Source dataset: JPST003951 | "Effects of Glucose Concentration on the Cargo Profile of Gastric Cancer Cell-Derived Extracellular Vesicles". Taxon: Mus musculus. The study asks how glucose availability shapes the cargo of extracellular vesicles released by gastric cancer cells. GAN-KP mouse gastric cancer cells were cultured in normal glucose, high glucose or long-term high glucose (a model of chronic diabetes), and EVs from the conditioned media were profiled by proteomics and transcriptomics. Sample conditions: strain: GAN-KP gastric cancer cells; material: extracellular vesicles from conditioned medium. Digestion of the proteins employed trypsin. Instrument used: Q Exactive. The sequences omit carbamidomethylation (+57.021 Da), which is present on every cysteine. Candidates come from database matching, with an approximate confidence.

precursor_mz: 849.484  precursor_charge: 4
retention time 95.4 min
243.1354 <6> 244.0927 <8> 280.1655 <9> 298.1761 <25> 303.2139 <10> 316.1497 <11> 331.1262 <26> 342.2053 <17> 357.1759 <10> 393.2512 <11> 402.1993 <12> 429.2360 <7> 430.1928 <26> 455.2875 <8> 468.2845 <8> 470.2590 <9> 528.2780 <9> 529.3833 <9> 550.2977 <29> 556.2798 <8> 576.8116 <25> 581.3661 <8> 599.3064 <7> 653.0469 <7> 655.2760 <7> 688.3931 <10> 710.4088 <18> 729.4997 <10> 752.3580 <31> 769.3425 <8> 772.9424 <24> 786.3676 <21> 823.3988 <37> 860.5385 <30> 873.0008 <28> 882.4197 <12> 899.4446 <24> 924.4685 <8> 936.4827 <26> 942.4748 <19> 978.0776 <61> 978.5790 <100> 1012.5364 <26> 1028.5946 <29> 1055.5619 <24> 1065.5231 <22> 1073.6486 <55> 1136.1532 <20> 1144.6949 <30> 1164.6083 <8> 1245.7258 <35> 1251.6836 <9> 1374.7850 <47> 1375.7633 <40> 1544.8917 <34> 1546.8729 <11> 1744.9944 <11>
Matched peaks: 243.1354 -> internal-IE, 244.0927 -> internal-EN, 280.1655 -> internal-VTP-H2O, 298.1761 -> internal-VTP, 303.2139 -> y2, 316.1497 -> internal-DVT, 331.1262 -> b3, 342.2053 -> internal-DLL, 357.1759 -> internal-QDL, 402.1993 -> a4, 429.2360 -> internal-LDVT, 430.1928 -> b4, 455.2875 -> internal-DLLL, 468.2845 -> internal-PLSLG, 470.2590 -> internal-QDLL, 529.3833 -> y4, 581.3661 -> internal-PLSLGI, 655.2760 -> b6-H2O, 729.4997 -> y6, 769.3425 -> b7-NH3, 772.9424 -> y15++, 786.3676 -> b7, 860.5385 -> y7, 873.0008 -> y17++, 882.4197 -> b8-NH3, 899.4446 -> b8, 978.0776 -> y19++, 978.5790 -> y19++ isotope, 1012.5364 -> b9, 1028.5946 -> y20++, 1073.6486 -> y10, 1144.6949 -> y11, 1245.7258 -> y12, 1374.7850 -> y13, 1544.8917 -> y15, 1744.9944 -> y17
Matches: {"SENVQDLLLLDVTPLSLGIETAGGVMTVLIKR": "99%"}
Modified residues: none
Theoretical neutral mass: 3393.8793 Da
Backbone bonds with an ion: 17 of 31
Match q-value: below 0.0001
Neutral mass: 3393.907 Da